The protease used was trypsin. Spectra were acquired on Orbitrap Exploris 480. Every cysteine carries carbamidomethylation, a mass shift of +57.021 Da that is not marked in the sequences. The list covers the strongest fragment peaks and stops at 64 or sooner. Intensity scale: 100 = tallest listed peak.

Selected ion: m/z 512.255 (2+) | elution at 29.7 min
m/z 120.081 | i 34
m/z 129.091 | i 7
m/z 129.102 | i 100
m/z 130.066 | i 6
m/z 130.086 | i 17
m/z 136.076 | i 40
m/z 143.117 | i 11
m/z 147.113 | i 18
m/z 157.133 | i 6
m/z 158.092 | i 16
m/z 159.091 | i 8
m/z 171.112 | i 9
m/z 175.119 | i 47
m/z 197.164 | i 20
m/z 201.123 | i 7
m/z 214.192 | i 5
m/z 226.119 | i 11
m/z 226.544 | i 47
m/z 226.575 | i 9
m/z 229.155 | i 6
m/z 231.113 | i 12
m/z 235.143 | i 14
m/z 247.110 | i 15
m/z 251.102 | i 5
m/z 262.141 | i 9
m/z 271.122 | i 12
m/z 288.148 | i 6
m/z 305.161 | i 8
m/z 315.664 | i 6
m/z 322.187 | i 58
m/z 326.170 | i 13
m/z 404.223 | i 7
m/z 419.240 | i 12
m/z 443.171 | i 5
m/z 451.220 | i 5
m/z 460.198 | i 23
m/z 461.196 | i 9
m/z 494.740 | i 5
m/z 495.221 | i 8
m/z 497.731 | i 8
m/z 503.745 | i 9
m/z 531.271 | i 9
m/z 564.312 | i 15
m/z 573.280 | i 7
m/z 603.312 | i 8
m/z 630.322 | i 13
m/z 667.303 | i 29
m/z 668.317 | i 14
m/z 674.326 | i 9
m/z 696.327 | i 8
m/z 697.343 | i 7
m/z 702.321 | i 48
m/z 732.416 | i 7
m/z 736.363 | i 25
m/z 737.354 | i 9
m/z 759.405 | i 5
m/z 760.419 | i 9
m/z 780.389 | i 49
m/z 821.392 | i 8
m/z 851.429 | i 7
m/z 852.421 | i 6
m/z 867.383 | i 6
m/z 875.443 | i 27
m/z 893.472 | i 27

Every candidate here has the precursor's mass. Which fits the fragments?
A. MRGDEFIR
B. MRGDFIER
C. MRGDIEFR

Answer C: MRGDIEFR. Matching b and y ions: 5 for A, 5 for B and 8 for C.

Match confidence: firm, 99%
What each peak is:
120.081: imm(F)
158.092: y1-NH3
175.119: y1
271.122: b2-NH3
288.148: b2
305.161: y2-NH3
322.187: y2
443.171: b4-NH3
460.198: b4
503.745: precursor-NH3^2
564.312: y4
573.280: b5
674.326: a6
702.321: b6
736.363: y6
875.443: y7-NH3